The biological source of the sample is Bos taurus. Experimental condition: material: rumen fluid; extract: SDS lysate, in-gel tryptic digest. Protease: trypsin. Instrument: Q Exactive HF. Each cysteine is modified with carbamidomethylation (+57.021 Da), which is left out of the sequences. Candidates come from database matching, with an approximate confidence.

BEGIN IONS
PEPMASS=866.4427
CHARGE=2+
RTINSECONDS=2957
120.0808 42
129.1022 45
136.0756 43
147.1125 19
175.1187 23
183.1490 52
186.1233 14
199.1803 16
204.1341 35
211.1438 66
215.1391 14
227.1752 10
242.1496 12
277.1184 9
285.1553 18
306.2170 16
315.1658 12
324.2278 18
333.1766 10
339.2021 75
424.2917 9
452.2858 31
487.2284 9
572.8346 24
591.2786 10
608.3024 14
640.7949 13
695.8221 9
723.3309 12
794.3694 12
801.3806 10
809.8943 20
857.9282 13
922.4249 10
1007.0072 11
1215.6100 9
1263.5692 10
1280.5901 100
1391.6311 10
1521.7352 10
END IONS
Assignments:
* 147.1125 = y1 +K
* 204.1341 = y2 +G
* 333.1766 = y3 +Q[Deamidated]
* 608.3024 = y5 +QF
* 723.3309 = y6 +D
* 794.3694 = y7 +A
* 922.4249 = y8 +Q
* 1280.5901 = y11 +PNF
* 640.7949 = y11++
* 1521.7352 = y13 +LQ
* 809.8943 = y14++ +P
* 211.1438 = b2 +IP
* 324.2278 = b3 +L
* 452.2858 = b4 +Q
* 129.1022 = y1-H2O
* 186.1233 = y2-H2O
* 315.1658 = y3-H2O
* 591.2786 = y5-NH3
* 1263.5692 = y11-NH3
* 1391.6311 = y12-NH3
* 695.8221 = y12-H2O++
* 801.3806 = y14-NH3++
* 306.2170 = b3-H2O
* 183.1490 = a2
* 424.2917 = a4
* 857.9282 = precursor-NH3++
* 242.1496 = internal-LQ
* 277.1184 = internal-FQ[Deamidated]
* 339.2021 = internal-PLQ
* 487.2284 = internal-QPNF
* 120.0808 = immonium F
Best candidate: IPLQPNFQADQFQ[Deamidated]GK
Confidence: 0.98
Next best: n/a
PTMs: deamidation on Q13
Precursor error: +4.7 ppm
Protein's organism: Bos taurus